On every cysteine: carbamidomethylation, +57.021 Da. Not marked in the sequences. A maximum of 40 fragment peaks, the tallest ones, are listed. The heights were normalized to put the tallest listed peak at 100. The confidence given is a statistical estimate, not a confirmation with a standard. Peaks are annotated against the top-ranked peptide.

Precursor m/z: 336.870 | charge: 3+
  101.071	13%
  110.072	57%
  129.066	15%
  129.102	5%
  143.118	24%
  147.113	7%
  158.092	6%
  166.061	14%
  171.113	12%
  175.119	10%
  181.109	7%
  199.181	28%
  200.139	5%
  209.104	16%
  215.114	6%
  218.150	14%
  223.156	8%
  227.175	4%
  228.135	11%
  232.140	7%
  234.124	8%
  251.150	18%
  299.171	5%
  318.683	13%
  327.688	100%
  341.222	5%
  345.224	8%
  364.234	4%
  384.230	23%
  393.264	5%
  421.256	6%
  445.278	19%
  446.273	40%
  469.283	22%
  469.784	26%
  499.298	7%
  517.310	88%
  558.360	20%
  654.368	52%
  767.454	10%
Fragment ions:
m/z 101.07: a2
m/z 110.07: H immonium
m/z 129.07: b2
m/z 143.12: GI-CO internal
m/z 158.09: y1-NH3
m/z 171.11: GI internal
m/z 175.12: y1
m/z 181.11: HA-CO internal
m/z 199.18: II-CO internal
m/z 209.10: HA internal
m/z 215.11: y2-NH3
m/z 223.16: IH-CO internal
m/z 227.18: II internal
m/z 232.14: y2
m/z 251.15: IH internal
m/z 318.68: y6-H2O 2+
m/z 327.69: y6 2+
m/z 345.22: y3
m/z 364.23: IIH internal
m/z 384.23: y7 2+
m/z 421.26: GIIH internal
m/z 446.27: y4
m/z 469.28: y9 2+
m/z 469.78: y9 2+ isotope
m/z 499.30: y5-H2O
m/z 517.31: y5
m/z 654.37: y6
m/z 767.45: y7
Plausible peptides: {"AGIIHATIGR": "almost certain"}
Mods: none
Calculated mass: 1007.5876 Da
Share of listed intensity explained: 84%
Bond coverage: 9 of 9
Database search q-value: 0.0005
Protein match: Large ribosomal subunit protein uL1 (rplA, Q2SU16)
Neutral mass: 1007.588 Da
Stretches of unproven order: none

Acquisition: The study covers Homo sapiens and Burkholderia thailandensis. The sample: extract: total lysate (input); fraction: gel band 9. Proteins were proteolysed with trypsin. The spectra were recorded on Q Exactive.